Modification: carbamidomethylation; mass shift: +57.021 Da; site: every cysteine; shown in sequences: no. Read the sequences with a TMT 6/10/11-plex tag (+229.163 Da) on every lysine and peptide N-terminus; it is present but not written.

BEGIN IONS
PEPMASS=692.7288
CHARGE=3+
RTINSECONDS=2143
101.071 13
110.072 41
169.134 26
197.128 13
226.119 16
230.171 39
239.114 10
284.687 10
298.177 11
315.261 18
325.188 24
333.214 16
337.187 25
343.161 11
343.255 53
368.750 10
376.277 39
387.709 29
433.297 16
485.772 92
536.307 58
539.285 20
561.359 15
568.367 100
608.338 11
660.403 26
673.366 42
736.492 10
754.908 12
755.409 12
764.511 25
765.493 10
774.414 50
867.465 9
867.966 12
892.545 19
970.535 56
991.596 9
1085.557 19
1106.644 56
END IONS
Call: LPQPVQVDPVTHCK
Probability: 0.99
Also possible: -
Calculated mass: 2075.1603 Da
Matched intensity: 85%
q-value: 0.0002
Protein: Integrin beta-1 (Itgb1, P49134)
Position in protein: 680-693
Neutral mass: 2075.165 Da
Order taken from the database: P2-Q3, P4-Q6, P9-V10
Peaks accounted for:
  101.071 imm. Q
  110.072 imm. H
  169.134 internal PV-CO
  197.128 internal PV
  226.119 internal PQ
  230.171 intact tag
  239.114 internal TH
  298.177 internal PVT
  315.261 a1+
  325.188 internal QPV
  337.187 y3++
  343.161 internal QVD
  343.255 b1+
  376.277 y1+
  387.709 y4++
  485.772 y6++
  536.307 y2+
  539.285 internal PVQVD
  568.367 b3+
  673.366 y3+
  754.908 y11++
  755.409 y11++ iso1
  774.414 y4+
  867.465 y13++
  867.966 y13++ iso1
  892.545 b6+
  970.535 y6+
  1085.557 y7+
  1106.644 b8+

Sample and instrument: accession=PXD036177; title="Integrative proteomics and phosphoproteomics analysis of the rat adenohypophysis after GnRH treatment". Species sampled: Rattus norvegicus. Recorded for this sample: material: adenohypophysis; multiplexed conditions: negative control and GnRH (gonadorelin) treated. Digestion protease: trypsin. Acquisition details: instrument Q Exactive HF, fragmentation HCD.